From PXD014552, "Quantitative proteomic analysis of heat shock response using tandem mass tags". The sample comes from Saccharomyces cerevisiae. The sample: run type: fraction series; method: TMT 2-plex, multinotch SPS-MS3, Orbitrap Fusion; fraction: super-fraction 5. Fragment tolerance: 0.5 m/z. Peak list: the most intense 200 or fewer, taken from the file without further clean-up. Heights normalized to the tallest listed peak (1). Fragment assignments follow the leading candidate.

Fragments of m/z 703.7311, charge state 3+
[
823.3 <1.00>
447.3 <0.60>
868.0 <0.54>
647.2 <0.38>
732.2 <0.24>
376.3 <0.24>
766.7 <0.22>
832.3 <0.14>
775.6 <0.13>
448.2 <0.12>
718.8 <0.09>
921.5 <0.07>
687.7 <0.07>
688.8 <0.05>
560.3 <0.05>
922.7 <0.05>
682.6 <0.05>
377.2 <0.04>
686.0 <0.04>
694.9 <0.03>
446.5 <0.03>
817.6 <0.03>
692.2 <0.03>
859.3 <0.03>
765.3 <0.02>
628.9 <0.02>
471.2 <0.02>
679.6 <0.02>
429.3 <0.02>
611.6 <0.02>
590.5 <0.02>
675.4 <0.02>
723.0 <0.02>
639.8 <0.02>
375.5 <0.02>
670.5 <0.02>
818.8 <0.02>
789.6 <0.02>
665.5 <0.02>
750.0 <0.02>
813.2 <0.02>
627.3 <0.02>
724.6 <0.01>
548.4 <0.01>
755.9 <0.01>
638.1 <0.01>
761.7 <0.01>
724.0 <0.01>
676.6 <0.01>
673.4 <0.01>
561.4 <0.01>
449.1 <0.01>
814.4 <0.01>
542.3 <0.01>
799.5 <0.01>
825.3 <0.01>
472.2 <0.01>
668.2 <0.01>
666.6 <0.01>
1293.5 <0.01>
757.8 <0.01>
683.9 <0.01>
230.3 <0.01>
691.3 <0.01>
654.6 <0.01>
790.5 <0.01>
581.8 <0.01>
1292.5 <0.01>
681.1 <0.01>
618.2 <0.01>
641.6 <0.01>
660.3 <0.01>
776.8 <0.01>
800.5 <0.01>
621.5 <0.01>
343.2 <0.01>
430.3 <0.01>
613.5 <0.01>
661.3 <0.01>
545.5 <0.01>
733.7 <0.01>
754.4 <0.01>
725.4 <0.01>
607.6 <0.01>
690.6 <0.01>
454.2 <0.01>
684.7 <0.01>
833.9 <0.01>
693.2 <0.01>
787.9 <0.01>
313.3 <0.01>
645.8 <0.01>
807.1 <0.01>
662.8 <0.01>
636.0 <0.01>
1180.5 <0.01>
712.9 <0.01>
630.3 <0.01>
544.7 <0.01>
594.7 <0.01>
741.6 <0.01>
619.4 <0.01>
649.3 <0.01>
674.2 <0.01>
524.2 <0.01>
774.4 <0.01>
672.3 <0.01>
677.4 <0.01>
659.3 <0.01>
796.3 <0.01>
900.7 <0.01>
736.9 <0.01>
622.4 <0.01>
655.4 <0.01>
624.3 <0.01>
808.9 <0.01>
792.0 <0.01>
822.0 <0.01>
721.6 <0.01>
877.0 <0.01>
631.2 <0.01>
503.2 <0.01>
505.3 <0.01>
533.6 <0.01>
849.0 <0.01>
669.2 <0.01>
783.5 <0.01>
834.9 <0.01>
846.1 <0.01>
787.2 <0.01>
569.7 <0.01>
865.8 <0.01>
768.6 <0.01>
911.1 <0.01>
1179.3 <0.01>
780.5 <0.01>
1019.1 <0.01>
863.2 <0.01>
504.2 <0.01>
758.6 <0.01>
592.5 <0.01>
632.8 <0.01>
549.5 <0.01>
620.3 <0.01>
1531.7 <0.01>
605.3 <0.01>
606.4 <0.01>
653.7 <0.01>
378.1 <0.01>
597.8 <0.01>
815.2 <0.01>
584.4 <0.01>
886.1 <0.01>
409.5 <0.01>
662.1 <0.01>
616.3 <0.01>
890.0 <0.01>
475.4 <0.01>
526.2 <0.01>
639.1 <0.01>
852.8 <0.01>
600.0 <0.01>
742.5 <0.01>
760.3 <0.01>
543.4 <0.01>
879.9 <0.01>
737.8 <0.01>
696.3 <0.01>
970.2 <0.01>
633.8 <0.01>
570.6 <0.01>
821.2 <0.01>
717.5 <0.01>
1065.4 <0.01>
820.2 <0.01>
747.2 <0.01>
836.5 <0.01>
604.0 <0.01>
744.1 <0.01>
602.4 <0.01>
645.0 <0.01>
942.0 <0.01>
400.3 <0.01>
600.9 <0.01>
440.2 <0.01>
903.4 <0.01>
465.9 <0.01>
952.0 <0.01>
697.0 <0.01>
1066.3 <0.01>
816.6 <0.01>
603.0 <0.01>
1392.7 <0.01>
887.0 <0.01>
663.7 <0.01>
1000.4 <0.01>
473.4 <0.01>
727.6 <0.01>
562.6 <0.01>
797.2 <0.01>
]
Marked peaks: 376.3 y1+ +K[TMT6plex], 447.3 y2+ +A, 560.3 y3+ +L, 718.8 y5+ +AS, 817.6 y6+ +V, 765.3 b4+, 921.5 b6+ +GV, 732.2 b12++, 775.6 b13++ +S, 832.3 b14++ +L, 429.3 y2-H2O+, 766.7 b13-H2O++, 823.3 b14-H2O++, 647.2 y4+ or b10++, 377.2 y1+ isotope, 430.3 y2-H2O+ isotope, 448.2 y2+ isotope, 561.4 y3+ isotope
Candidate peptides:
1) [TMT6plex]-LC[Carbamidomethyl]DFGVSGNLVASLAK[TMT6plex], probability 99%
Molecular formula: C88[13C]8H159N21[15N]2O27S | Matched intensity: 61% | Bond coverage: 8 of 15 | Organism: Saccharomyces cerevisiae